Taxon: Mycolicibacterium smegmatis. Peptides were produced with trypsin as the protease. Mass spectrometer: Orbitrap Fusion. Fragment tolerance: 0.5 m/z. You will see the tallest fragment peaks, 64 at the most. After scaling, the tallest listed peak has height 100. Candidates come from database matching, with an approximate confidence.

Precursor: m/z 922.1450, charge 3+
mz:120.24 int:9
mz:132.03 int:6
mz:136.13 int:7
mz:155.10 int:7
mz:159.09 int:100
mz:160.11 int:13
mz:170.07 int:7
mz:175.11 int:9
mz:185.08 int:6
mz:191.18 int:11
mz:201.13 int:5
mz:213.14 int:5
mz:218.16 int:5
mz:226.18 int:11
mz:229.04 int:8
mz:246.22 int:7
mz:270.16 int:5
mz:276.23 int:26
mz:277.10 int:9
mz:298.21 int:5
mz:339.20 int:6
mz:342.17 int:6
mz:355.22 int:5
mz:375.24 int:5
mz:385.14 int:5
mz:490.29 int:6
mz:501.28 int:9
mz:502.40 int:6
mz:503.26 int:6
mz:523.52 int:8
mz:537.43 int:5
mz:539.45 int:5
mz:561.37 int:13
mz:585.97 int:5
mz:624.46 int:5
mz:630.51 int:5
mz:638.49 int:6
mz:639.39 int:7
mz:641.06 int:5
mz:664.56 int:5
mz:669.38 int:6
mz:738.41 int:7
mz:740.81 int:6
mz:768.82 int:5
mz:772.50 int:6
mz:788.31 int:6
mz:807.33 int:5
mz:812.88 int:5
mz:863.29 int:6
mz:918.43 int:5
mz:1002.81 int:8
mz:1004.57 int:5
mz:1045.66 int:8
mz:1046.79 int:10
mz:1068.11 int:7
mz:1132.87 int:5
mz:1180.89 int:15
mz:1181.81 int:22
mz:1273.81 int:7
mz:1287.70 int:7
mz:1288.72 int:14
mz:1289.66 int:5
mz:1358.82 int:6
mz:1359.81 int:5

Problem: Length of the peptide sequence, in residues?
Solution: Peptide length = 25 residues.

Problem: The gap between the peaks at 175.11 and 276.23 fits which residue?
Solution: Delta = 101.12; match: threonine (T) (residue mass 101.05).

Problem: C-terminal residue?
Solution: Arginine (R)

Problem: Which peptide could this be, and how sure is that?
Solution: AFWPGALSLVVHQAPSLQWDLGDTR
Confidence: confident, 99%

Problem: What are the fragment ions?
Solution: [(120.24, "imm(F)"), (159.09, "imm(W)"), (175.11, "y1"), (191.18, "a2"), (201.13, "b2-H2O"), (276.23, "y2"), (561.37, "y5"), (630.51, "b6"), (1002.81, "y18-H2O^2+"), (1068.11, "y19^2+"), (1180.89, "y22^2+"), (1273.81, "y23^2+"), (1287.70, "y11"), (1358.82, "y12"), (1359.81, "y12 13C")]

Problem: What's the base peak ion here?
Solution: Ion: imm(W). m/z: 159.09. Corresponds to the immonium ion of tryptophan.

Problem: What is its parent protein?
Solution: L-threonylcarbamoyladenylate synthase (MSMEI_4820, I7FIS1), residues 92 to 116.